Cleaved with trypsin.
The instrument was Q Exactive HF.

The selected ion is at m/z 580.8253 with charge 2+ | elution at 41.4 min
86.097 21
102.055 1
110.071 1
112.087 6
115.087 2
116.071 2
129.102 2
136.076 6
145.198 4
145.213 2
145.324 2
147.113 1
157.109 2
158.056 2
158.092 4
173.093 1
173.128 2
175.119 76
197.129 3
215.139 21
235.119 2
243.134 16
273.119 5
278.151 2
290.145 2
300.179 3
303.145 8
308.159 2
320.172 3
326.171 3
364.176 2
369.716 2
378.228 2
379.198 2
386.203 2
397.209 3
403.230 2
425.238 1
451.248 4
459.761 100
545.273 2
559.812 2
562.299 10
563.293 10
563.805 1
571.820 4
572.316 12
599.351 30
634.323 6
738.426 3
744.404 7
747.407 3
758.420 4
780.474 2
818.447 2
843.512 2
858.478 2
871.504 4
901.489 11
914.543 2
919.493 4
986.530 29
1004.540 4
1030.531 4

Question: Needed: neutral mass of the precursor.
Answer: 1159.636 Da, from (m/z − 1.00728) × 2.

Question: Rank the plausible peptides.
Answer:
#1 LEYRPVIDR | 0.99

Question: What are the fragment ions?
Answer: [(86.10, "imm(L/I)"), (102.06, "imm(E)"), (112.09, "imm(R-NH3)"), (136.08, "imm(Y)"), (157.11, "y(1)-H2O"), (158.09, "y(1)-NH3"), (175.12, "y(1)"), (197.13, "PV internal"), (215.14, "a(2)"), (243.13, "b(2)"), (273.12, "y(2)-NH3"), (290.15, "y(2)"), (300.18, "y(5)++"), (320.17, "YR internal"), (369.72, "y(6)-NH3++"), (378.23, "y(6)++"), (386.20, "y(3)-NH3"), (403.23, "y(3)"), (425.24, "PVID internal"), (451.25, "y(7)-NH3++"), (459.76, "y(7)++"), (545.27, "b(4)-NH3"), (562.30, "b(4)"), (571.82, "prec-H2O++"), (572.32, "prec-NH3++"), (599.35, "y(5)"), (738.43, "y(6)-NH3"), (758.42, "b(6)"), (843.51, "a(7)"), (871.50, "b(7)"), (901.49, "y(7)-NH3"), (986.53, "b(8)"), (1030.53, "y(8)-NH3")]

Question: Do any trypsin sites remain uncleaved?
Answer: No missed sites.

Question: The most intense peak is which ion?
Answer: The ion y(7)++ accounts for m/z 459.761: the last 7 residues (YRPVIDR), charge 2+.

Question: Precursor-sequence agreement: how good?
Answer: Error in ppm: +0.9 (calculated m/z 580.8248).

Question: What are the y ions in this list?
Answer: y1, y2, y3, y5, y6 and y7.